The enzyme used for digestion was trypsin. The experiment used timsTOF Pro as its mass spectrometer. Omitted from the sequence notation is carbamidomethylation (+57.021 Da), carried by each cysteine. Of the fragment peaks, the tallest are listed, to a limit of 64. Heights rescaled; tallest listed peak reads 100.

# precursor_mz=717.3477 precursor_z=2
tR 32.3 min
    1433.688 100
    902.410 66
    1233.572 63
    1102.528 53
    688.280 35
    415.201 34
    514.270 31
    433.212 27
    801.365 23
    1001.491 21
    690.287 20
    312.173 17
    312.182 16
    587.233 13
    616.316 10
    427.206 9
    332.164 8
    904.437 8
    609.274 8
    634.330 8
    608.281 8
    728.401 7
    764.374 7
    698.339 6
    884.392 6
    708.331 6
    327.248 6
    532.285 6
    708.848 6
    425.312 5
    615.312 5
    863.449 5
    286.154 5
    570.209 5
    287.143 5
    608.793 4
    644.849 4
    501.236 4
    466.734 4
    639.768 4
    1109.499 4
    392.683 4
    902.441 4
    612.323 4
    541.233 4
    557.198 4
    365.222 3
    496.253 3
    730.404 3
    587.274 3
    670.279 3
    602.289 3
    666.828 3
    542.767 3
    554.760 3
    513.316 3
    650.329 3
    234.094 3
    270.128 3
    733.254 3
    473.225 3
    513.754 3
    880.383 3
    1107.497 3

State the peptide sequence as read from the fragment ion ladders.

The precursor at m/z 717.3477, charge 2+, has a neutral mass of 1432.681 Da.

y series, read from the C-terminus, beginning at water plus a proton (19.018):
y2 312.182: +293.164 = possibly H + R
y3 427.206: +115.024 = D
y4 587.233: +160.027 = C(+57.02)
y5 688.280: +101.047 = T
y6 801.365: +113.085 = L/I
y7 902.410: +101.045 = T
y8 1001.491: +99.081 = V
y9 1102.528: +101.037 = T
y10 1233.572: +131.044 = M
From the last y ion to the intact peptide (MH+): 200.12 = possibly L/I + S, or T + V

b series read N-terminus first; origin at a proton (1.007):
b? 332.164: +331.157 = a gap that this step does not resolve
b? 433.212: +101.048 = T
b? 532.285: +99.073 = V

From these steps alone: [200.12]MTVTLTCD[293.164]. Mass does not tell L from I, so L stands for either.

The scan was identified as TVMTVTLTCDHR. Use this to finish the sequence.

200.12 = TV (calculated 200.116)
293.164 = HR (calculated 293.160)
Peptide mass: 1432.680 Da (calculated).

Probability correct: 0.99
Explained peaks:
y2	312.18
y3	427.21
y4	587.23
y5	688.28
y6	801.37
y7	902.41
y8	1001.49
y8++	501.24
y9	1102.53
y10	1233.57
y11++	666.83
b3	332.16
b4	433.21
b5	532.29
y4-NH3	570.21
y5-H2O	670.28
y7-H2O	884.39
y9-H2O++	542.77
y10-H2O++	608.28
b4-H2O	415.20
b5-H2O	514.27
b6-H2O	615.31
b7-H2O	728.40
p-H2O++	708.33
p-NH3++	708.85
p	1433.69